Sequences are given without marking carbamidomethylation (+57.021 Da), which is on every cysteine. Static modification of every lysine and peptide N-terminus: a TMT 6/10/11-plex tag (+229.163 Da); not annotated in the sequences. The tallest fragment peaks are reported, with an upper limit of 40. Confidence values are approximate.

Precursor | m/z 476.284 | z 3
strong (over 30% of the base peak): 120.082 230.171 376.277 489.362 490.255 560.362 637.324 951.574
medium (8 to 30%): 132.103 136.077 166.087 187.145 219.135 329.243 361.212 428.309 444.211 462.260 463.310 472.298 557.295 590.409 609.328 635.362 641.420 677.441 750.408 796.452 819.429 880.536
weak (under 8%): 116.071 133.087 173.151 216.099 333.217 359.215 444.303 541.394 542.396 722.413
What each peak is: immonium F = 120.082, intact tag = 230.171, a1 = 333.217, b1 = 361.212, y1 = 376.277, a2 = 462.260, y2 = 489.362, b2 = 490.255, y3 = 590.409, a3 = 609.328, b3 = 637.324, y4 = 677.441, a4 = 722.413, b4 = 750.408, b5-H2O = 819.429
Top hit: MEFISTIK
Reliability: 50%
Other contenders: MEFLSTIK 50%
These differ only by I and L, which have the same mass.
Observed mass: 1425.830 Da

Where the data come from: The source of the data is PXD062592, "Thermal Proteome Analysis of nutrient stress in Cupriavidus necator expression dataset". Sample origin: Cupriavidus necator H16. Proteins were cut into peptides with trypsin. MS instrument: Q Exactive. The software merged each recognised isotope cluster into one peak at charge 1.